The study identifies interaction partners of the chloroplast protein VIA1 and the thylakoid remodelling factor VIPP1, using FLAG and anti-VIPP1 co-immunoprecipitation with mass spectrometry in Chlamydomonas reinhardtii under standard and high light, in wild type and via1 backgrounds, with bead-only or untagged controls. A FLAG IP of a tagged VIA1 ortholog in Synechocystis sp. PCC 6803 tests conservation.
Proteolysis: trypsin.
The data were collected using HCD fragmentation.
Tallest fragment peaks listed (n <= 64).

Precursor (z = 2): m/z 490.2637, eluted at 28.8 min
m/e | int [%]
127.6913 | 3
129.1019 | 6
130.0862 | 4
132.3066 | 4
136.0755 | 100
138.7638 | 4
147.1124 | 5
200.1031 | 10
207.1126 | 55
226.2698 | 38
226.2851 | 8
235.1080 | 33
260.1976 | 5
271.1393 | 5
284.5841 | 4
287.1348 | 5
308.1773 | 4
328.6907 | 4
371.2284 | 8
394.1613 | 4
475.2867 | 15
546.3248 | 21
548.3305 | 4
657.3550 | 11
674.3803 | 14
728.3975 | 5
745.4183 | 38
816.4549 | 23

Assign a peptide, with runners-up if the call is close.
YAAQASQLK (99%)

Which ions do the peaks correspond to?
immonium Y 136.0755, a2 207.1126, y7 745.4183, b2 235.1080, y8 816.4549, y5 546.3248, y4 475.2867, y6 674.3803, y6-NH3 657.3550, internal-AQ 200.1031, y3-NH3 371.2284, y1-H2O 129.1019, y2 260.1976, y1 147.1124, internal-QAS 287.1348, internal-AAQ 271.1393, y7-NH3 728.3975, y1-NH3 130.0862, y6-H2O++ 328.6907

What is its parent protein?
ZN622/Rei1/Reh1 zinc finger C2H2-type domain-containing protein (CHLRE_17g716400v5, A0A2K3CPY6, Chlamydomonas reinhardtii), residues 459 to 467.

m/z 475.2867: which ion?
m/z 475.2867 is assigned as y4, that is, the last 4 residues (SQLK), charge 1+.